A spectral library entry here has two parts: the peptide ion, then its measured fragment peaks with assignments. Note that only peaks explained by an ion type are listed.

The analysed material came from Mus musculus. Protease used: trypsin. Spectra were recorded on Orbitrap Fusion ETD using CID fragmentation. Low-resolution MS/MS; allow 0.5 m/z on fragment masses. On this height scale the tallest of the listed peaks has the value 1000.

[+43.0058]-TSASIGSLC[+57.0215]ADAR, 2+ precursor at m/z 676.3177
[246.18, 95] [y2]  [285.11, 51] [b3-H2O]  [303.17, 55] [b3]  [361.25, 149] [y3]
[372.18, 153] [b4-H2O]  [390.25, 90] [b4]  [432.31, 163] [y4]  [485.27, 575] [b5-H2O]
[503.28, 192] [b5]  [504.41, 34] [b5 isotope]  [560.35, 298] [b6]  [561.34, 47] [b6 isotope]
[574.40, 25] [y5-H2O]  [592.30, 634] [y5]  [593.30, 141] [y5 isotope]  [604.37, 193] [y12++]
[629.38, 32] [b7-H2O]  [647.28, 175] [b7]  [648.40, 29] [b7 isotope]  [667.46, 699] [parent-H2O++]
[705.42, 206] [y6]  [706.39, 29] [y6 isotope]  [742.42, 459] [b8-H2O]  [743.47, 83] [b8-H2O isotope]
[760.50, 227] [b8]  [761.45, 30] [b8 isotope]  [774.37, 27] [y7-H2O]  [792.44, 304] [y7]
[793.40, 67] [y7 isotope]  [831.48, 77] [y8-H2O]  [849.46, 1000] [y8]  [850.45, 204] [y8 isotope]
[920.41, 137] [b9]  [921.39, 43] [b9 isotope]  [962.54, 163] [y9]  [991.54, 144] [b10]
[992.49, 32] [b10 isotope]  [1049.58, 109] [y10]  [1050.65, 87] [y10 isotope]  [1106.53, 83] [b11]
[1107.54, 26] [b11 isotope]  [1177.62, 71] [b12]
Confidence: probable, 90%